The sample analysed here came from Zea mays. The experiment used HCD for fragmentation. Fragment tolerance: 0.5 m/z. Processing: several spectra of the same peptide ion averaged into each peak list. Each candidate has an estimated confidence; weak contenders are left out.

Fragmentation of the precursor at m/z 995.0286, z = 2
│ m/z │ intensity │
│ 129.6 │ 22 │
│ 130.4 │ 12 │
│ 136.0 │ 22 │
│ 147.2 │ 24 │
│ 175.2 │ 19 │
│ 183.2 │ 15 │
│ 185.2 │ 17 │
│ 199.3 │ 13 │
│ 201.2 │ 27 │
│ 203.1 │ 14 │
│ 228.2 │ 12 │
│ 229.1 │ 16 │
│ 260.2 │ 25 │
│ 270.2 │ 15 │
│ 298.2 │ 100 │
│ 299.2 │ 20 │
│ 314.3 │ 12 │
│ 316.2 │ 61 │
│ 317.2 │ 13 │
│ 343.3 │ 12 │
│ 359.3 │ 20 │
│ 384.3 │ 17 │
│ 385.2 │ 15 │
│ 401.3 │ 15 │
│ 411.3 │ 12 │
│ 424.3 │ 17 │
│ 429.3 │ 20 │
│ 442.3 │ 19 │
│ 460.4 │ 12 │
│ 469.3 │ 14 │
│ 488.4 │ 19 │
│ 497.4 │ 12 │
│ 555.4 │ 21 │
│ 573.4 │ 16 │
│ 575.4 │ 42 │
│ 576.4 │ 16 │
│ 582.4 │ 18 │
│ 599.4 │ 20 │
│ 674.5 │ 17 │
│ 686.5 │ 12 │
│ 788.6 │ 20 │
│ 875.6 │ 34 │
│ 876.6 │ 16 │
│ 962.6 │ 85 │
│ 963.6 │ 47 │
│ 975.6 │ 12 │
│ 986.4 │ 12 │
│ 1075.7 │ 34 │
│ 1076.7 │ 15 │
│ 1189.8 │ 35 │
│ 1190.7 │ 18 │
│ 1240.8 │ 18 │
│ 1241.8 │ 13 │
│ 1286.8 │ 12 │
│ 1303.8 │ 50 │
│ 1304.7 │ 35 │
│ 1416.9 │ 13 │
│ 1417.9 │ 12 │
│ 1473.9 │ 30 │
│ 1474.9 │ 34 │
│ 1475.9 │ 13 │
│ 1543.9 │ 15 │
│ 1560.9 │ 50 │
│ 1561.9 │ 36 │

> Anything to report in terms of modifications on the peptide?
The answer is no.

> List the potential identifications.
1. DSIISGLNNLSSNVSEVLK | 0.99

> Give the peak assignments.
147.2 = y1 +K; 260.2 = y2 +L; 359.3 = y3 +V; 488.4 = y4 +E; 575.4 = y5 +S; 674.5 = y6 +V; 788.6 = y7 +N; 875.6 = y8 +S; 962.6 = y9 +S; 1075.7 = y10 +L; 1189.8 = y11 +N; 1303.8 = y12 +N; 1416.9 = y13 +L; 1473.9 = y14 +G; 1560.9 = y15 +S; 203.1 = b2 +DS; 316.2 = b3 +I; 429.3 = b4 +I; 573.4 = b6 +SG; 686.5 = b7 +L; 1543.9 = y15-NH3; 185.2 = b2-H2O; 298.2 = b3-H2O; 411.3 = b4-H2O; 555.4 = b6-H2O; 175.2 = a2; 401.3 = a4; 986.4 = precursor-H2O++; 576.4 = y5 M+1; 876.6 = y8 M+1; 963.6 = y9 M+1; 1076.7 = y10 M+1; 1190.7 = y11 M+1; 1304.7 = y12 M+1; 1417.9 = y13 M+1; 1474.9 = y14 M+1; 1561.9 = y15 M+1

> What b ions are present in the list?
b2, b3, b4, b6 and b7.